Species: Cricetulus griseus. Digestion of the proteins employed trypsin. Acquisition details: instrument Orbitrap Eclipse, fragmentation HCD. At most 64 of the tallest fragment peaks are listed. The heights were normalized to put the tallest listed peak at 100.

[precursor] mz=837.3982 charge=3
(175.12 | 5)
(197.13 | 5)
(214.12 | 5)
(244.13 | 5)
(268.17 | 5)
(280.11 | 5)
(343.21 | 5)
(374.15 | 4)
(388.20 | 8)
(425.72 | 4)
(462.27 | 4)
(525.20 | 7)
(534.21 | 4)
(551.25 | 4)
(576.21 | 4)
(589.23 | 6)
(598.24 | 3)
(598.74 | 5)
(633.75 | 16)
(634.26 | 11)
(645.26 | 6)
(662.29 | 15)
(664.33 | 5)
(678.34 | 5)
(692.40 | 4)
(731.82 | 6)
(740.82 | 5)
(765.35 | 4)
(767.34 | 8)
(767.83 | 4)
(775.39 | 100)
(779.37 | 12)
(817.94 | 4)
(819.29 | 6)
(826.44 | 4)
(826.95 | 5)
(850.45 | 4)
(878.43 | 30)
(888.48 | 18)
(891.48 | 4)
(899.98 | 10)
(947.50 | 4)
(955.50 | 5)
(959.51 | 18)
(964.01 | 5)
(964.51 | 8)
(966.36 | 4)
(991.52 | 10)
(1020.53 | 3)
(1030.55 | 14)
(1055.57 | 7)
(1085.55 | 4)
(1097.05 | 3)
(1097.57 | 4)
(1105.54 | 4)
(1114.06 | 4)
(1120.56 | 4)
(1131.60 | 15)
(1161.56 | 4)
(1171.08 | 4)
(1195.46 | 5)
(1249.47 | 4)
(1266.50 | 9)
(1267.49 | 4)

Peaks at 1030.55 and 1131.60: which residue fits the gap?
A residue mass of 101.05, that of threonine (T), matches the observed gap of 101.05.

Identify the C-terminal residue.
Residue: arginine (R).

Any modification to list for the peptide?
Yes, list carbamidomethylation on C3.

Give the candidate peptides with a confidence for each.
VNC[Carbamidomethyl]SDNEFTQALTAAIPSESLSR (firm)

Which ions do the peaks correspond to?
175.12  y1
214.12  b2
244.13  int. TAA
374.15  b3
388.20  y7++
462.27  y4
576.21  b5
678.34  y6
775.39  y7
819.29  b7
888.48  y8
959.51  y9
966.36  b8
1030.55  y10
1131.60  y11
1195.46  b10
1249.47  b11-NH3
1266.50  b11